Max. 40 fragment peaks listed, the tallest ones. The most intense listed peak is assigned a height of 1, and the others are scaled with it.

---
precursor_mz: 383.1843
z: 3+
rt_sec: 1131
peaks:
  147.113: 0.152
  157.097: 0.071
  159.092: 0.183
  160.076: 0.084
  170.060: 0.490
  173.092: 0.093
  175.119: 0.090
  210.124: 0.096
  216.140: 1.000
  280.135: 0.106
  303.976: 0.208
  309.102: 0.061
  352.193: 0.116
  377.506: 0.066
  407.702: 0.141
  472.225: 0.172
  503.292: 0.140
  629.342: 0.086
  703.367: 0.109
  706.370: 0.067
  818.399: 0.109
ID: WEEAEAREK (confidence 0.90)
Formula: C49H74N14O18; Calculated monoisotopic mass: 1146.5306 Da; Precursor mass error: +0.5 ppm; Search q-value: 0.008; From protein: Chromogranin-A (CHGA, P05059); Residues the ladder does not order: W1-E3, A4-E5, A6-E8
Fragment annotation: y1 147.113; imm. W 159.092; y6^2+ 352.193; p-NH3^3+ 377.506; y7-H2O^2+ 407.702; y8-H2O^2+ 472.225; y4 503.292; y6 703.367

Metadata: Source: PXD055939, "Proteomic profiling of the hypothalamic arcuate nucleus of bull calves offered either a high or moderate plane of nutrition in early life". Sample species: Bos taurus. The study asks how a high versus moderate plane of nutrition from 2 to 12 weeks of age affects the proteome of the hypothalamic arcuate nucleus in dairy bull calves, in the context of earlier reproductive development. Arcuate nucleus tissue was collected at 12 weeks of age from calves in both diet groups and analysed by label-free proteomics, alongside miRNA and mRNA sequencing. Protease for the digest: trypsin. Note that the data were acquired on Q Exactive HF with HCD fragmentation.